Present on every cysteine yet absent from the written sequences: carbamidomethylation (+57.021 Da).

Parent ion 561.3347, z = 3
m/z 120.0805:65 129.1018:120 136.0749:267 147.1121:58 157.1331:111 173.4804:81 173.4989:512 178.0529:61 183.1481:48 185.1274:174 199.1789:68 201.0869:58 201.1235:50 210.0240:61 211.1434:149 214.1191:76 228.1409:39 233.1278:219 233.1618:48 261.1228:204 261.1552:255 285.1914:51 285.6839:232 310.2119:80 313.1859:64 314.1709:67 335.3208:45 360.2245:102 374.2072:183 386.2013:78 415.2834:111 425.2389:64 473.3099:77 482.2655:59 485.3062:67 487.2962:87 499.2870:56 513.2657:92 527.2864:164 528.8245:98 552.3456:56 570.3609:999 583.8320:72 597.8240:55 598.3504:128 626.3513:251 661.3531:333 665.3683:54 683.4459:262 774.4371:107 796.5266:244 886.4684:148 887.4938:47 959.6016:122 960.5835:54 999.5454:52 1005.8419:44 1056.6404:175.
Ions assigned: 147.1121 y1 +K; 261.1552 y2 +N; 360.2245 y3 +V; 473.3099 y4 +L; 570.3609 y5 +P; 285.6839 y5^2; 683.4459 y6 +L; 796.5266 y7 +L; 959.6016 y8 +Y; 1056.6404 y9 +P; 528.8245 y9^2; 185.1274 b2 +IA; 314.1709 b3 +E; 527.2864 b6 +VGG; 626.3513 b7 +V; 886.4684 b9 +PY; 999.5454 b10 +L; 129.1018 y1-18; 598.3504 y11-17^2; 157.1331 a2; 499.2870 a6; 183.1481 int(LP-28); 201.0869 int(AE); 211.1434 int(LP); 214.1191 int(VN); 233.1278 int(PY-28); 261.1228 int(PY); 310.2119 int(PLV); 313.1859 int(VGGV); 374.2072 int(PYL); 136.0749 immonium Y
Sequence: IAEVGGVPYLLPLVNK
How sure: 0.99
Runners-up: none
Elemental formula: C80H132N18O21; Theoretical neutral mass: 1680.9814 Da; Error: +0.5 ppm; Intensity explained: 68%; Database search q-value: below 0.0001; Residues the ladder does not order: I1-A2, V4-G6

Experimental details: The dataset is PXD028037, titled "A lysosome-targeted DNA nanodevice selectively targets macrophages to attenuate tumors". Source organism: Mus musculus. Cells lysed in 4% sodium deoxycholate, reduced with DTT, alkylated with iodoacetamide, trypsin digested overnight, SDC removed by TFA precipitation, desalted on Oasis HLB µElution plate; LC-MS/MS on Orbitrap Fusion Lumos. For digestion, trypsin was used. Which instrument and fragmentation? Orbitrap Fusion Lumos and HCD.